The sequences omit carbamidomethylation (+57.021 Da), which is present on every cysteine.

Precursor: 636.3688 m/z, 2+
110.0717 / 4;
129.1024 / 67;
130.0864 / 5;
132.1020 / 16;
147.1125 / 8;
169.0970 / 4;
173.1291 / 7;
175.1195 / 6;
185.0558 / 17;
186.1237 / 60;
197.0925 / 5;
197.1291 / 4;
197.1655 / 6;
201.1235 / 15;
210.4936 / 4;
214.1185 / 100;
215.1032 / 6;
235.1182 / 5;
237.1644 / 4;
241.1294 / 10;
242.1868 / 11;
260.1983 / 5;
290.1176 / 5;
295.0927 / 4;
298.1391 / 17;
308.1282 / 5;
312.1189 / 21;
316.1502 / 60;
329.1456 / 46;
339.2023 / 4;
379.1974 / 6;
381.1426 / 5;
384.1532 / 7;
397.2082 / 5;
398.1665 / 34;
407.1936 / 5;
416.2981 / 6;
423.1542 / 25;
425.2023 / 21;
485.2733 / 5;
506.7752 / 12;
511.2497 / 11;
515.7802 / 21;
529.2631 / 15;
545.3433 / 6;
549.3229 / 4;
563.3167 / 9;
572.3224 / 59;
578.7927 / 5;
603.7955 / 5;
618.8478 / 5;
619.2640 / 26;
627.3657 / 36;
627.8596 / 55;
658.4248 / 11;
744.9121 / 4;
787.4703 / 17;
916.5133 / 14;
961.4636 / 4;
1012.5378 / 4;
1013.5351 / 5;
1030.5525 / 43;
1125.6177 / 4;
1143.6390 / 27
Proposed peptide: KLNEEIERLK
How sure: confident
Modified residues: none
Chemical formula: C55H98N16O18
Monoisotopic mass: 1270.7245 Da
Intensity explained: 41%
Protein match: Serine/threonine-protein kinase MRCK beta (CDC42BPB, Q9Y5S2)
Location: 489-498
Taxon: Homo sapiens
Observed mass: 1270.723 Da
Peaks accounted for:
| m/z | ion |
|---|---|
| 147.11 | y1 |
| 260.20 | y2 |
| 416.30 | y3 |
| 545.34 | y4 |
| 658.42 | y5 |
| 787.47 | y6 |
| 916.51 | y7 |
| 1030.55 | y8 |
| 515.78 | y8++ |
| 1143.64 | y9 |
| 572.32 | y9++ |
| 242.19 | b2 |
| 485.27 | b4 |
| 1012.54 | b8 |
| 506.78 | b8++ |
| 1125.62 | b9 |
| 563.32 | b9++ |
| 129.10 | y1-H2O |
| 130.09 | y1-NH3 |
| 1013.54 | y8-NH3 |
| 339.20 | b3-NH3 |
| 627.37 | p-H2O++ |
| 627.86 | p-NH3++ |

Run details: The sample comes from Homo sapiens. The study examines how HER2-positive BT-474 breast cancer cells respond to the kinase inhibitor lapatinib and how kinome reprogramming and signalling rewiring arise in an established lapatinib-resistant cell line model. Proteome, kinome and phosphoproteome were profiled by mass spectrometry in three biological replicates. Sample details: material: cultured breast cancer cells; fraction: 01. Proteins were subjected to digestion with trypsin. Fragmentation used: HCD.